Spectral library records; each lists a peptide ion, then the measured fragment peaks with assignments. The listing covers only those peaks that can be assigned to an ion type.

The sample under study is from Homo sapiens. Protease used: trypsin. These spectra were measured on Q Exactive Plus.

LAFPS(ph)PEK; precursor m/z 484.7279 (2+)
[120.081,91.80] <immonium F>
[129.102,12.72] <y1-H2O>
[130.086,5.27] <y1-NH3>
[147.113,12.74] <y1>
[157.133,50.73] <a2>
[185.128,41.65] <b2>
[199.107,2.06] <internal-PE-CO>
[217.134,1.83] <internal-FP-CO>
[227.101,10.64] <internal-PE>
[245.129,3.25] <internal-FP>
[258.144,1.87] <y2-H2O>
[319.132,14.39] <y5²⁺>
[355.197,10.22] <y3-H2O>
[373.207,42.09] <y3>
[392.668,8.08] <y6²⁺>
[442.229,28.25] <y4-H3PO4>
[539.282,100.00] <y5-H3PO4>
[540.203,7.43] <y4>
[637.257,18.98] <y5>
[686.350,28.69] <y6-H3PO4>
[757.387,26.10] <y7-H3PO4>
[784.324,14.37] <y6>
Confidence in the match: 99%